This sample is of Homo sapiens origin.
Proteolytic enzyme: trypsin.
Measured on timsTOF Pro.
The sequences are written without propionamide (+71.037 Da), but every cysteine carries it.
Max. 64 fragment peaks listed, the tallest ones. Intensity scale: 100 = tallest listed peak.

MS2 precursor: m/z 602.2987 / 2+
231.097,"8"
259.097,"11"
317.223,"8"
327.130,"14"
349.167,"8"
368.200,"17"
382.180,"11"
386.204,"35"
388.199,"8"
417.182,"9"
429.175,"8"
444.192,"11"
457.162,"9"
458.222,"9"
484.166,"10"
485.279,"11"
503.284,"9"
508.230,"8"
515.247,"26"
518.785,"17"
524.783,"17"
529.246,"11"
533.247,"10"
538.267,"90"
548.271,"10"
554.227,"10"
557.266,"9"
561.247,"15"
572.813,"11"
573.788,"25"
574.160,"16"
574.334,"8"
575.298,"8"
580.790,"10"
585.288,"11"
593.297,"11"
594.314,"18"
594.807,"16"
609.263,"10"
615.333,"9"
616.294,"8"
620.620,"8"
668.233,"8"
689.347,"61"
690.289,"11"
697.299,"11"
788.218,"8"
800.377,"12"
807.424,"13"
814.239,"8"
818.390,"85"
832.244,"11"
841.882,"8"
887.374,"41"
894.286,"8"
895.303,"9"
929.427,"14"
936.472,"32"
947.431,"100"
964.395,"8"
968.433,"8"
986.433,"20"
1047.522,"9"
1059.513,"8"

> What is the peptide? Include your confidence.
GAKEEGGEEVAK (confident)

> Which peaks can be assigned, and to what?
y5+ (575.30) | y7+ (689.35) | y8+ (818.39) | y9+ (947.43) | y10++ (538.27) | y11++ (573.79) | b4+ (386.20) | b5+ (515.25) | b9+ (887.37) | b9++ (444.19) | b11++ (529.25) | y8-H2O+ (800.38) | y9-H2O+ (929.43) | b10-H2O+ (968.43) | precursor-H2O++ (593.30) | int(AKEE) (458.22)